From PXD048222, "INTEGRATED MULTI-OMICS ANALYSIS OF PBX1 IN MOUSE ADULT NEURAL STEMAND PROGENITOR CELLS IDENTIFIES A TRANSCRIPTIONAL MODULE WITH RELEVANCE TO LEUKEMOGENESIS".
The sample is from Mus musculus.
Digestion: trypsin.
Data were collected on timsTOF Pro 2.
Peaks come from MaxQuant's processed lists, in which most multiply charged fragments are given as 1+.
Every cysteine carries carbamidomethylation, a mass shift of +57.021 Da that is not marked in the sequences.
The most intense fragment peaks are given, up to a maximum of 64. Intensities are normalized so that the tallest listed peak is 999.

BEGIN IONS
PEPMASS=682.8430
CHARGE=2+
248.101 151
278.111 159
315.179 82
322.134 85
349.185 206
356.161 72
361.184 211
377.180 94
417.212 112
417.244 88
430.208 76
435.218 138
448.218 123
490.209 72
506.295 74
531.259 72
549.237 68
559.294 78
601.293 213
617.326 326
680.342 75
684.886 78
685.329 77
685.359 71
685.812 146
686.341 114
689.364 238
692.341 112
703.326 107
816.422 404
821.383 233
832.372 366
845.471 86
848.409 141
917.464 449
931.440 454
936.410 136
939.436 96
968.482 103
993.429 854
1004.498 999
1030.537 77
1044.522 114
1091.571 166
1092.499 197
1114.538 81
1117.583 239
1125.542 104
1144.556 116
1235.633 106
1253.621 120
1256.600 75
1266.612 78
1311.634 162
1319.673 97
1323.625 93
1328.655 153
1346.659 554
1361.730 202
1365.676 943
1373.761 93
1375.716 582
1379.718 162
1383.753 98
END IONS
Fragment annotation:
ion	m/z
b(2)+	248.101
b(3)+	361.184
y(3)+	417.244
b(4)-H2O+	430.208
b(4)+	448.218
b(5)-H2O+	531.259
y(10)++	559.294
y(5)+	617.326
y(7)+	816.422
y(8)+	917.464
y(9)+	1004.498
y(10)+	1117.583
Sequences that fit:
1. GW[Trp->Kynurenin]LSTQAAELER [90%]
Chemical formula: C58H93N17O21; Precursor error: -1.3 ppm; Share of listed intensity explained: 26%; Backbone bonds with an ion: 6 of 11; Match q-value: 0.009; Protein: Nestin (Nes, Q6P5H2); Residues: 124-135; Protein's organism: Mus musculus; Stretches of unproven order: G1-W2, Q6-A7, A8-E9, L10-R12